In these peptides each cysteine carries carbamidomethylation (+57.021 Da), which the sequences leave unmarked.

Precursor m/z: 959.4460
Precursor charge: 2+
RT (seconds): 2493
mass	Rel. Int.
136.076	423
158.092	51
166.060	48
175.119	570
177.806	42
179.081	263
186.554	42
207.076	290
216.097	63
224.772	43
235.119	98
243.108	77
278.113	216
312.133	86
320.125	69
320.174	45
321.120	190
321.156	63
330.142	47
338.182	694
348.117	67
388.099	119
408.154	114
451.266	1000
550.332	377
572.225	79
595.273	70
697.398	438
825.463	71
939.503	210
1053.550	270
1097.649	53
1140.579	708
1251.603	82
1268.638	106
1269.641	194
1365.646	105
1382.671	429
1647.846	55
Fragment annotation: y1 +R 175.12, y2 +Y 338.18, y3 +L 451.27, y4 +V 550.33, y5 +F 697.40, y6 +Q 825.46, y7 +N 939.50, y8 +N 1053.55, y9 +S 1140.58, y10 +Q 1268.64, y11 +N 1382.67, b1 +[Carbamyl]-Y 207.08, b2 +N 321.12, b3 +S 408.15, y1-NH3 158.09, y2-H2O 320.17, y2-NH3 321.16, y10-NH3 1251.60, y11-NH3 1365.65, a1 179.08, internal SQ 216.10, internal QN 243.11, internal NSQ-H2O 312.13, internal NSQ 330.14, Imm-Y 136.08
Peptide call: [Carbamyl]-YNSQNQSNNQFVLYR
Match confidence: 0.99
Theoretical neutral mass: 1916.8765 Da; Explained intensity: 85%; Protein: Kininogen-1 (KNG1, P01042); Observed mass: 1916.877 Da; Order not fixed by the main ion series: none

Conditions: The specimen is from Homo sapiens. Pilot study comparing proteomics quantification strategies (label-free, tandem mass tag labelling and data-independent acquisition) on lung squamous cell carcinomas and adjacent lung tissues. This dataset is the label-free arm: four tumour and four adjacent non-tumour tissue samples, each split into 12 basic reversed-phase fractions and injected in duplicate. The sample: material: lung tissue; clinical group: adjacent non-tumor lung; method: label-free LC-MS/MS, Q Exactive, basic reversed-phase fractionation; fraction: bRPLC fraction 06. Proteins were proteolysed with trypsin. The fragmentation method was HCD.